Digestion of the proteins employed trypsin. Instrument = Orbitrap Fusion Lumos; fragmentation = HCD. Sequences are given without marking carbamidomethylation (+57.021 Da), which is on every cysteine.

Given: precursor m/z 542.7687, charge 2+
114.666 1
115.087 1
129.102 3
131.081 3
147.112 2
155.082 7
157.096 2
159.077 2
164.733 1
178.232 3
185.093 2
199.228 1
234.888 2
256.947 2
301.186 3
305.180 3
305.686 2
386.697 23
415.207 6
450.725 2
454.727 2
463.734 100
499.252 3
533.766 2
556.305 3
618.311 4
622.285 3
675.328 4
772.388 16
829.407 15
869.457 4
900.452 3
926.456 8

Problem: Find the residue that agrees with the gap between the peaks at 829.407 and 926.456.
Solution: Difference 97.049, in line with proline (P) (residue mass 97.053).

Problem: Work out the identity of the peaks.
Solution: 463.734 -> y10^2+, 386.697 -> y8^2+, 772.388 -> y8, 829.407 -> y9, 926.456 -> y10, 155.082 -> PG internal, 415.207 -> y9^2+, 675.328 -> y7, 618.311 -> y6, 499.252 -> y11^2+, 129.102 -> y1-H2O, 131.081 -> a2, 305.180 -> y3, 159.077 -> b2, 454.727 -> y10-H2O^2+, 533.766 -> precursor-H2O^2+, 147.112 -> y1

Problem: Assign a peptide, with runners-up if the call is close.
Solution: SAPGPGPTDASK
Assignment confidence: 99%

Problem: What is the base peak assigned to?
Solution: The m/z 463.734 peak is y10^2+, meaning the last 10 residues (PGPGPTDASK), charge 2+.

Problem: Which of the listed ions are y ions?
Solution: y1, y3, y6, y7, y8, y9, y10 and y11.

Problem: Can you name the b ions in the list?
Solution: b2.

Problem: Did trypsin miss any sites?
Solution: No missed sites.